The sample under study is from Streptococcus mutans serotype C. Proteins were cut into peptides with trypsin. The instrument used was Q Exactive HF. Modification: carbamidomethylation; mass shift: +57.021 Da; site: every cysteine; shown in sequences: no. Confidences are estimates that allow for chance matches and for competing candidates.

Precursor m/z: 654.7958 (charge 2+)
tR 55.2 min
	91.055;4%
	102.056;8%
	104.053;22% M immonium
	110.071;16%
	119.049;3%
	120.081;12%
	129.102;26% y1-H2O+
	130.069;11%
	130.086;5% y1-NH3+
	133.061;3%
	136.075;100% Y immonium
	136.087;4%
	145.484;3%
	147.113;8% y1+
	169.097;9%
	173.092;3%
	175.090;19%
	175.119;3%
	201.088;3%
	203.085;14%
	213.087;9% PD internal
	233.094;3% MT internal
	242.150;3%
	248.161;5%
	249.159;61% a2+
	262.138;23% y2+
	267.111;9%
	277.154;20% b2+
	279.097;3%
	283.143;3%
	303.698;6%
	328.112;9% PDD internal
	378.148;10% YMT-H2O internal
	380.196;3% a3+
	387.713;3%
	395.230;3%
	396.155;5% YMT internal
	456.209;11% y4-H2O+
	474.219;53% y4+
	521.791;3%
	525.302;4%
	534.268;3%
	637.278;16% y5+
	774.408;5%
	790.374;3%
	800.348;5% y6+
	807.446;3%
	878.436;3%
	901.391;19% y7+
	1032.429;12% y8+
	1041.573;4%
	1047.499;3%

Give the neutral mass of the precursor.
By the relation M = (m/z − 1.00728) × 2, M is 1307.577 Da.

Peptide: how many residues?
The peptide has 10 residues.

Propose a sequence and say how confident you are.
LYMTYYPDDK - 99%

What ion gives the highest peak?
It is Y immonium at m/z 136.075: the immonium ion of tyrosine.

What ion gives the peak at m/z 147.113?
Ion: y1+. m/z: 147.113. Corresponds to the last residue (K), charge 1+.